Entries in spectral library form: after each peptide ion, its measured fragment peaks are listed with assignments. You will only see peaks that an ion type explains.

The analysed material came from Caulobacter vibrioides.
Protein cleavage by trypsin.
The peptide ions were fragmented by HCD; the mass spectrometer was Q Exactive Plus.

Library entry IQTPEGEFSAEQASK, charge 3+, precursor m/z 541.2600
120.0810	100	immonium F
129.1023	46	y1-18
130.0861	8	y1-17
147.1131	9	y1
225.1228	4	b2-17
234.1445	9	y2
242.1499	14	b2
284.1241	7	int PEG
305.1821	12	y3
311.1350	4	int AEQ-18
329.1472	3	int AEQ
343.1991	9	b3
385.1718	8	int TPEG
413.1647	16	int PEGE
416.2169	3	y4-17
433.2406	9	y4
562.2837	12	y5
569.2964	3	b5
633.3213	24	y6
720.3499	31	y7
755.3563	8	b7
867.4151	14	y8
Confidence: 0.99